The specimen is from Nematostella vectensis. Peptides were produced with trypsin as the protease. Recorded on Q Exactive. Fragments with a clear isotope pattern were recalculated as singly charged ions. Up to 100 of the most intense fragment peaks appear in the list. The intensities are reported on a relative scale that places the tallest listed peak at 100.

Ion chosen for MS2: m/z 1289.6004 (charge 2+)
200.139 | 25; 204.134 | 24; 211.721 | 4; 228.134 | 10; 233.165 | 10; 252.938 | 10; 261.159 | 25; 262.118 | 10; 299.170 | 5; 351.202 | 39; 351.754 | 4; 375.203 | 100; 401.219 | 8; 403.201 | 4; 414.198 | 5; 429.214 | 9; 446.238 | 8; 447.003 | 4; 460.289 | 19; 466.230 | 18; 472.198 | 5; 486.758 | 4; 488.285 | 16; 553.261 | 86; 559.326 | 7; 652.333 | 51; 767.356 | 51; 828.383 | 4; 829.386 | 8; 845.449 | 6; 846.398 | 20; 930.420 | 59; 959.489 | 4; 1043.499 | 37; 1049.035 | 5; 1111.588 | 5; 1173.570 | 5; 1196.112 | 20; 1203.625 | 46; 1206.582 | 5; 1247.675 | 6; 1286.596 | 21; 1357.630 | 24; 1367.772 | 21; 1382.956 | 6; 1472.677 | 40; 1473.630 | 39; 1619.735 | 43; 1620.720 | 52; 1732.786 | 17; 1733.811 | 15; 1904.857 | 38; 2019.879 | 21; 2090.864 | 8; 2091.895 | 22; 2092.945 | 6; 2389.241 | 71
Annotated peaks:
internal NL-CO 200.14
y2 204.13
internal NL 228.13
a2 233.17
b2 261.16
internal FN 262.12
internal NLA 299.17
y3 351.20
b3 375.20
internal NLAD 414.20
internal FNLA 446.24
a4 460.29
y4 466.23
b4 488.29
y5 553.26
b5 559.33
y6 652.33
y7 767.36
b8-H2O 828.38
b8 846.40
y8 930.42
b9 959.49
y9 1043.50
y11 1286.60
y12 1357.63
y14 1619.74
y15 1732.79
y17 1904.86
y18 2019.88
First choice: LFNLADGDLFDANELYDVSDFGK
Confidence in the match: 99%
Modifications: none | Molecular formula: C117H168N26O40 | Monoisotopic mass: 2577.1911 Da | Backbone bonds with an ion: 17 of 22 | Taxon: Nematostella vectensis | Observed mass: 2577.186 Da